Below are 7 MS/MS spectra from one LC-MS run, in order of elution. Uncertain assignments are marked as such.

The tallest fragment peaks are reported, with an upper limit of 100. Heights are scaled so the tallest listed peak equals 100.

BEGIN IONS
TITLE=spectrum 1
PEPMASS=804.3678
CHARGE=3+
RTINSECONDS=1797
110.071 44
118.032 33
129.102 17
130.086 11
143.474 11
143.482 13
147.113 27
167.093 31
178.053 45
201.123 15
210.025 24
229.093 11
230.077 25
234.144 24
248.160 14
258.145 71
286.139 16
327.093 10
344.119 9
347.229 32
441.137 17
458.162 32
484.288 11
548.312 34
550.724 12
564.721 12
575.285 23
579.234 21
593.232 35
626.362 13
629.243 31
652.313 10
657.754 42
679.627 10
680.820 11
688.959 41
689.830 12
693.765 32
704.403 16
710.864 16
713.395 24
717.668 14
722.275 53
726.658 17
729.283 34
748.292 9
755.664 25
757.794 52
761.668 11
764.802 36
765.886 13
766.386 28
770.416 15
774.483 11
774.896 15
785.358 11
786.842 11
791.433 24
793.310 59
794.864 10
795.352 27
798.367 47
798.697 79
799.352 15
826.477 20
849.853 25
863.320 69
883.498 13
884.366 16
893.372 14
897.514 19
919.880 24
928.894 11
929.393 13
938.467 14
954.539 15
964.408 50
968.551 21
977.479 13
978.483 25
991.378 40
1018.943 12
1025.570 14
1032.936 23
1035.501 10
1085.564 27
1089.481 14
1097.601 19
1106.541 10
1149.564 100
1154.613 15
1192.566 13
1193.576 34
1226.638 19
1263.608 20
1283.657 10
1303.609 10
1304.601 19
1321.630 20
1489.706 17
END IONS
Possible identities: {"MEESRDDQH[+57.0215]EEAALSAAHLSK": "50%", "MEESRDDQHEE[+57.0215]AALSAAHLSK": "15%", "MEESRDDQHE[+57.0215]EAALSAAHLSK": "10%"}
Marked peaks (first sequence): imm H (110.071), y1-H2O (129.102), y1-NH3 (130.086), y1 (147.113), int(LS) (201.123), y2 (234.144), y3 (347.229), y4 (484.288), b9(2+) (593.232), y6 (626.362), b10(2+) (657.754), y13(2+) (710.864), y7 (713.395), b11(2+) (722.275), b6 (748.292), b12(2+) (757.794), y14-H2O(2+) (765.886), y14-NH3(2+) (766.386), y14(2+) (774.896), b13(2+) (793.310), p-H2O(3+) (798.367), p-NH3(3+) (798.697), y8 (826.477), b14(2+) (849.853), b7 (863.320), b15-H2O(2+) (884.366), b15(2+) (893.372), y9 (897.514), b16-H2O(2+) (919.880), b16(2+) (928.894), b16(2+)+i (929.393), b17(2+) (964.408), y10 (968.551), b8 (991.378), b18(2+) (1032.936), b19(2+) (1089.481), y11 (1097.601), y12 (1226.638)

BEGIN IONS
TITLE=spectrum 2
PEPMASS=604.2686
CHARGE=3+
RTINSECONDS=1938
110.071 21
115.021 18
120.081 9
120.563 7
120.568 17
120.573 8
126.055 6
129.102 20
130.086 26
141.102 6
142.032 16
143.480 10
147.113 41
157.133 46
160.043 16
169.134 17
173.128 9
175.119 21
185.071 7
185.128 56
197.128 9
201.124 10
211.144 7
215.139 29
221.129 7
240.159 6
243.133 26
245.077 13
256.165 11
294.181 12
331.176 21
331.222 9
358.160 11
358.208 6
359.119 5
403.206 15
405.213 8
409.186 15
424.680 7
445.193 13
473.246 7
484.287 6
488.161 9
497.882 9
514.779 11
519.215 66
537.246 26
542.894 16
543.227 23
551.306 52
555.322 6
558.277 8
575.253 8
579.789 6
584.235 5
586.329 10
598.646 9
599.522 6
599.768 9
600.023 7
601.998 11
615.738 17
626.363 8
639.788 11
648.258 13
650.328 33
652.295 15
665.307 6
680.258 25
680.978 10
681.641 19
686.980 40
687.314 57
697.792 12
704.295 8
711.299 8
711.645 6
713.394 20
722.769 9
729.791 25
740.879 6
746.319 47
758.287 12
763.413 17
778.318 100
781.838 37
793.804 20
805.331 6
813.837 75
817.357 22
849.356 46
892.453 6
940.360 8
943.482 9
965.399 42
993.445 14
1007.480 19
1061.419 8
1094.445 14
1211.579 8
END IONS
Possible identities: {"LAAPVEVEEM[+15.9949]EGDNNR and a sodium ion in place of a proton (+21.982 Da), position not fixed by the fragments": "90%"}
Marked peaks: a2 (157.133), y1 (175.119), b2 (185.128), b3 (256.165), y3 (403.206), y13(3+) (519.215), y14(3+) (542.894), y14(3+)+i (543.227), y5 (575.253), y10(2+) (615.738), y11-CH4SO(2+) (648.258), y11(2+) (680.258), y12-CH4SO(2+) (697.792), y6 (704.295), y12(2+) (729.791), y13-CH4SO(2+) (746.319), y13(2+) (778.318), y14-CH4SO(2+) (781.838), y14-NH3(2+) (805.331), y14(2+) (813.837), y15-CH4SO(2+) (817.357), y15(2+) (849.356)

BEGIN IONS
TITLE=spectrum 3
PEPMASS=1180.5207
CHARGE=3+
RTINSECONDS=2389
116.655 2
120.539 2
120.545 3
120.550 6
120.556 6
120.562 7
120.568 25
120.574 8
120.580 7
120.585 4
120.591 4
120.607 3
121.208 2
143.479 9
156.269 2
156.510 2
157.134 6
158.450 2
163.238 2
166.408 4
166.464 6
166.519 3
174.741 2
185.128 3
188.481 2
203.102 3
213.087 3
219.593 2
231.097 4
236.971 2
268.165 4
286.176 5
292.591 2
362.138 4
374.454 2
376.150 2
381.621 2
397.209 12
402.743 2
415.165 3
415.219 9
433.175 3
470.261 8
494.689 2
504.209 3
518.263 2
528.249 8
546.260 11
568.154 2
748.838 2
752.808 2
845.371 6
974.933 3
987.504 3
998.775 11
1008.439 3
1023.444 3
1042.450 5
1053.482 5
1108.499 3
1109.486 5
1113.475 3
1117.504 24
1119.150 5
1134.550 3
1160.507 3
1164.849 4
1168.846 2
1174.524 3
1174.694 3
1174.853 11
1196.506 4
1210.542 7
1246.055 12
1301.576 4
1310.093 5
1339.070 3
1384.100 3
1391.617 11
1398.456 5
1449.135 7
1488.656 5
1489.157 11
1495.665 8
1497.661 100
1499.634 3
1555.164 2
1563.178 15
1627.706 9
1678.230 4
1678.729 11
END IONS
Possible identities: {"ALTEMPDYQAADERPNNQPTTSTYGTAN[-17.0265]TENR": "35%", "ALTEMPDYQAADERPNNQPTTSTYGTANTEN[-17.0265]R": "35%"}
Marked peaks (first sequence): a2 (157.134), b2 (185.128), int(TT) (203.102), int(PD) (213.087), int(TE) (231.097), b3-H2O (268.165), b3 (286.176), int(TEM) (362.138), int(PDY) (376.150), b4-H2O (397.209), b4 (415.219), int(PDYQ) (504.209), a5 (518.263), b5-H2O (528.249), b5 (546.260), y8 (845.371), y18(2+) (974.933), y9 (1008.439), y20-H2O(2+) (1108.499), y10 (1109.486), y20(2+) (1117.504), y30(3+) (1119.150), p-H2O(3+) (1174.524), p-NH3(3+) (1174.853), y11 (1196.506), y22(2+) (1210.542), y23(2+) (1246.055), y24-NH3(2+) (1301.576), y24(2+) (1310.093), y25(2+) (1391.617), y26(2+) (1449.135), y27-H2O(2+) (1488.656), y27-NH3(2+) (1489.157), y14 (1495.665), y27(2+) (1497.661), y28(2+) (1563.178), y29(2+) (1627.706), y30(2+) (1678.230), y30(2+)+i (1678.729)

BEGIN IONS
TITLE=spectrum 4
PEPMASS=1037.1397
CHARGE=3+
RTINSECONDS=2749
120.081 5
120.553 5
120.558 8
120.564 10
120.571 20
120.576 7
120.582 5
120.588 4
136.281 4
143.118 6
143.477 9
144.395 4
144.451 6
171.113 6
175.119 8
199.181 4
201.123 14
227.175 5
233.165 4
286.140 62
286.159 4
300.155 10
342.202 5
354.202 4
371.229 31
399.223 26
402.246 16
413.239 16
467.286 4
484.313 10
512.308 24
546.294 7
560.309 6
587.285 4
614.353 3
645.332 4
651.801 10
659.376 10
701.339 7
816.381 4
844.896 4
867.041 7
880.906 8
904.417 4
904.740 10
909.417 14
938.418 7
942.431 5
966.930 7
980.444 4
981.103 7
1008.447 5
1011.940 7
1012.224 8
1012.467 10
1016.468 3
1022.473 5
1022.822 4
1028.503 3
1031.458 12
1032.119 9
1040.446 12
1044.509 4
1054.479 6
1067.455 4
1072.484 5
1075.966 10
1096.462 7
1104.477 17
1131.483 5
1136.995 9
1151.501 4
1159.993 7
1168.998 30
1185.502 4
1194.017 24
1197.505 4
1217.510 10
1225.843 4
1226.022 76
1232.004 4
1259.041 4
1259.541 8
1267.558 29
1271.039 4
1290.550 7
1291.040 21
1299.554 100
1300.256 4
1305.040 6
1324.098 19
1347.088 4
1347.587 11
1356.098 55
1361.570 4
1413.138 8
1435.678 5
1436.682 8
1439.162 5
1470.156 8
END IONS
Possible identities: {"VADILFNEQM[+15.9949]DE[+57.0215]TEVEERNEQDVQR": "25%", "VADILFNEQM[+15.9949]DETE[+57.0215]VEERNEQDVQR": "25%", "VADILFNEQM[+15.9949]D[+57.0215]ETEVEERNEQDVQR": "15%", "VADILFNE[+57.0215]QM[+15.9949]DETEVEERNEQDVQR": "5%"}
Marked peaks (first sequence): imm F (120.081), a2 (143.118), b2 (171.113), y1 (175.119), int(IL-CO) (199.181), int(IL) (227.175), b3 (286.140), int(ADI) (300.155), int(DIL) (342.202), a4 (371.229), b4 (399.223), y3 (402.246), int(ADIL) (413.239), a5 (484.313), b5 (512.308), y9(2+) (587.285), y5 (645.332), y10(2+) (651.801), b6 (659.376), y11(2+) (701.339), y13(2+) (816.381), y14(2+) (909.417), y15(2+) (966.930), y16-CH4SO(2+) (1008.447), p-NH3(3+) (1031.458), y16(2+) (1040.446), y8 (1044.509), y17-CH4SO(2+) (1072.484), y17(2+) (1104.477), y18-CH4SO(2+) (1136.995), y18(2+) (1168.998), y19-CH4SO(2+) (1194.017), y19-NH3(2+) (1217.510), y19(2+) (1226.022), y20-CH4SO(2+) (1267.558), y20-H2O(2+) (1290.550), y20-NH3(2+) (1291.040), y20(2+) (1299.554), y21-CH4SO(2+) (1324.098), y21-H2O(2+) (1347.088), y21-NH3(2+) (1347.587), y21(2+) (1356.098), y23(2+) (1470.156)

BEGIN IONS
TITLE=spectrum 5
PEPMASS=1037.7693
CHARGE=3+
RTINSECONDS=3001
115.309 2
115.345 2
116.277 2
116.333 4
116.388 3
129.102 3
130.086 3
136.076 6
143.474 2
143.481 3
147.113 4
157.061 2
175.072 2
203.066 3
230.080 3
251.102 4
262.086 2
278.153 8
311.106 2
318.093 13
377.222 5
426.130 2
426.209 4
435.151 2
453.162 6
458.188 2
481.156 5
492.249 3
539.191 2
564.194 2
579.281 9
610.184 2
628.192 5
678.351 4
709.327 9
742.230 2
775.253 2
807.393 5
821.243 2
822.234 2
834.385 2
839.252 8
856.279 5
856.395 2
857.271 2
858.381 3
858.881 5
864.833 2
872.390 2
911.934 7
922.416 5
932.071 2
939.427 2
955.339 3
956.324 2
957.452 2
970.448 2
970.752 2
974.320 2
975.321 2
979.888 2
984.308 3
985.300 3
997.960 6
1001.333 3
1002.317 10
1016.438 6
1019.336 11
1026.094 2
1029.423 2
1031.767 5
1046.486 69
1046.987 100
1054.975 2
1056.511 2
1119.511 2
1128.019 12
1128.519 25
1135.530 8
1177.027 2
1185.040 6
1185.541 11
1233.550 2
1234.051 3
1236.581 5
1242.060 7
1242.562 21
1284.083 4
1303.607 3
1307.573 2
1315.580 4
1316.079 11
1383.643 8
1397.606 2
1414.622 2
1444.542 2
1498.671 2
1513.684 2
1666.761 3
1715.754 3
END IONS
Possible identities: {"SDDYM[+15.9949]NNYPGDRPADFTVNDEVSDVMK picked at isotope +1": "90%"}
Modified residues: oxidation on M5
Stretches of unproven order: S1-D2, G10-D11, P13-A14, V18-N19
Marked peaks: y1-H2O (129.102), y1-NH3 (130.086), imm Y (136.076), y1 (147.113), a2 (175.072), b2 (203.066), int(M[+15.9949]N) (262.086), y2 (278.153), int(YM[+15.9949]) (311.106), b3 (318.093), y3 (377.222), int(DYM[+15.9949]) (426.130), int(PGDR) (426.209), a4 (453.162), int(VNDE) (458.188), b4 (481.156), y4 (492.249), int(YM[+15.9949]NN) (539.191), b5-CH4SO (564.194), y5 (579.281), b5-H2O (610.184), b5 (628.192), y6 (678.351), b6 (742.230), y7 (807.393), b7-NH3 (839.252), b7 (856.279), y16(2+) (911.934), y8 (922.416), b8-CH4SO (955.339), y18(2+) (997.960), b8-H2O (1001.333), b8-NH3 (1002.317), b8 (1019.336), p-NH3(3+) (1031.767), y19(2+) (1046.486), y19(2+)+i (1046.987), y20-NH3(2+) (1119.511), y20(2+) (1128.019), y20(2+)+i (1128.519), y10 (1135.530), y21(2+) (1185.040), y21(2+)+i (1185.541), y22-NH3(2+) (1233.550), y22-NH3(2+)+i (1234.051), y11 (1236.581), y22(2+) (1242.060), y22(2+)+i (1242.562), y23(2+) (1315.580), y23(2+)+i (1316.079), y12 (1383.643), b12 (1444.542), y13 (1498.671), y15 (1666.761)

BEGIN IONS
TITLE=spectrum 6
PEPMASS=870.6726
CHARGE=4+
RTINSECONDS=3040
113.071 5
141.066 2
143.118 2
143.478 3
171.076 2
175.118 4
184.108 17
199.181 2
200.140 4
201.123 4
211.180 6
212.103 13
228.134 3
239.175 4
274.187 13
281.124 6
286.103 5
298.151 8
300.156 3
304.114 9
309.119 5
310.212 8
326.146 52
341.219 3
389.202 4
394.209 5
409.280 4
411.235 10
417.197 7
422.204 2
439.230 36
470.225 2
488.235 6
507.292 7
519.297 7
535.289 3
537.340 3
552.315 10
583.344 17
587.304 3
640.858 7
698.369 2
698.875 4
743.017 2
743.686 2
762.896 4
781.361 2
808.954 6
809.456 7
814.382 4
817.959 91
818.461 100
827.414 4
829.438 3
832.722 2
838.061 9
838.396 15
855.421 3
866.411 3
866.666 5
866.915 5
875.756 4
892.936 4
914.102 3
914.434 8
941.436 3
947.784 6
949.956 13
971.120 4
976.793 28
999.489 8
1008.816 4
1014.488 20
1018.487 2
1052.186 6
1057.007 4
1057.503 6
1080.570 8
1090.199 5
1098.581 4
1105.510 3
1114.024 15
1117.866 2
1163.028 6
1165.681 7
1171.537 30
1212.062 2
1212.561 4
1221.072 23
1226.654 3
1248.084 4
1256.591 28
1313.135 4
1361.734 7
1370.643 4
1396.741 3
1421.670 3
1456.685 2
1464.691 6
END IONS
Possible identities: {"[+26.0157]-NANLISTDIAVDNDVNMEEDDKPGPSRPATVR": "85%"}
Modified residues: an acetaldehyde adduct on the N-terminus
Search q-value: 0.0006
Stretches of unproven order: P23-T30
Marked peaks: a1 (113.071), b1 (141.066), y1 (175.118), a2 (184.108), int(NL-CO) (200.140), int(IS) (201.123), b2 (212.103), int(NL) (228.134), y2 (274.187), int(STD-H2O) (286.103), a3 (298.151), int(DIA) (300.156), int(STD) (304.114), b3-NH3 (309.119), b3 (326.146), int(NLI) (341.219), a4 (411.235), int(ISTD) (417.197), b4-NH3 (422.204), b4 (439.230), y10(2+) (519.297), b5-NH3 (535.289), b5 (552.315), y11(2+) (583.344), y12(2+) (640.858), y13(2+) (698.369), y13(2+)+i (698.875), y20(3+) (743.017), y14(2+) (762.896), y21(3+) (781.361), y22(3+) (814.382), y15(2+) (827.414), y23(3+) (838.061), b8-NH3 (838.396), b8 (855.421), p-NH3(4+) (866.411), p-NH3(4+)+i (866.666), p-NH3(4+)+2i (866.915), y24(3+) (875.756), y16(2+) (892.936), y25(3+) (914.102), y25(3+)+i (914.434), y17-NH3(2+) (941.436), y26(3+) (947.784), y17(2+) (949.956), y27(3+) (976.793), y18(2+) (999.489), y28(3+) (1014.488), y29(3+) (1052.186), y19(2+) (1057.007), y19(2+)+i (1057.503), y30(3+) (1090.199), y20-NH3(2+) (1105.510), y20(2+) (1114.024), y21-NH3(2+) (1163.028), y11 (1165.681), y21(2+) (1171.537), y22-H2O(2+) (1212.062), y22-NH3(2+) (1212.561), y22(2+) (1221.072), y23-NH3(2+) (1248.084), y23(2+) (1256.591), y24(2+) (1313.135), y25(2+) (1370.643), y27(2+) (1464.691)

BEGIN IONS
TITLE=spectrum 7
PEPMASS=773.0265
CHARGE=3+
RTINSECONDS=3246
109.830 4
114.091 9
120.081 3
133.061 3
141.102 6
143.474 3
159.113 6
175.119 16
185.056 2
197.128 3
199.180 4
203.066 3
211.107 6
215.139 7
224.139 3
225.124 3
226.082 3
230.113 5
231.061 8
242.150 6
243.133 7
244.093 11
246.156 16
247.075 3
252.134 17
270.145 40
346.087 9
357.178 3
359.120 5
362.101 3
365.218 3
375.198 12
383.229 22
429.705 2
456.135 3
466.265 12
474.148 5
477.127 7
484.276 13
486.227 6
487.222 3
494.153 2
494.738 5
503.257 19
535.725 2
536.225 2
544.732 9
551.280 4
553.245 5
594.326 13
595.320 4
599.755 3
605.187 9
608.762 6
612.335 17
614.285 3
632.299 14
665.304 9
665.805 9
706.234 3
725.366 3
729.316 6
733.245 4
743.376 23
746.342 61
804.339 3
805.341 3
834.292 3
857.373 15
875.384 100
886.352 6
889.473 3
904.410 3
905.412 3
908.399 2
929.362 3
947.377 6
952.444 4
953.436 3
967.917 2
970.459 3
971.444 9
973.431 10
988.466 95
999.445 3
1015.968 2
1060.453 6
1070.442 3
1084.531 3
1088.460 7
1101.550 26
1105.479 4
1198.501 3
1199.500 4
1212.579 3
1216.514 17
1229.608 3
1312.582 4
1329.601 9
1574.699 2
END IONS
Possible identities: {"[+42.0106]-VQLTQMDDDQLLENEQEAR": "75%"}
Marked peaks: a1 (114.091), y1 (175.119), int(LT-H2O) (197.128), int(DD-CO) (203.066), int(LT) (215.139), int(LE-H2O) (225.124), int(TQ) (230.113), int(DD) (231.061), a2 (242.150), int(LE) (243.133), int(DQ) (244.093), y2 (246.156), int(MD) (247.075), y4(2+) (252.134), b2 (270.145), int(DDD) (346.087), int(DQL) (357.178), int(DDQ) (359.120), int(MDD) (362.101), b3-H2O (365.218), y3 (375.198), b3 (383.229), b4-H2O (466.265), int(DDDQ) (474.148), int(MDDD) (477.127), b4 (484.276), y4-NH3 (486.227), y8(2+) (494.738), y4 (503.257), y9(2+) (551.280), b5-H2O (594.326), b5 (612.335), y5-H2O (614.285), y5 (632.299), b6-H2O (725.366), y6-NH3 (729.316), b6 (743.376), y6 (746.342), y7-H2O (857.373), y7 (875.384), y15-H2O(2+) (908.399), y16(2+) (967.917), y8-H2O (970.459), y8-NH3 (971.444), b8 (973.431), y8 (988.466), b9-H2O (1070.442), y9-NH3 (1084.531), b9 (1088.460), y9 (1101.550), b10-H2O (1198.501), y10-NH3 (1212.579), b10 (1216.514), y10 (1229.608), b11-NH3 (1312.582), b11 (1329.601), y13 (1574.699)

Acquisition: The material is from Caenorhabditis elegans. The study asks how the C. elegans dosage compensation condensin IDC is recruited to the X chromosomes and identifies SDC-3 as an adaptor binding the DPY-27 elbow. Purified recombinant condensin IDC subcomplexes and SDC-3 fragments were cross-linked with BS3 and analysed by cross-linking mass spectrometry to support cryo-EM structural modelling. The sample: treatment: BS3 cross-linking; dose: 0.5 mM BS3; extract: in-gel trypsin digest of cross-linked bands. Peptides were generated by digestion with trypsin. Spectra from Orbitrap Ascend.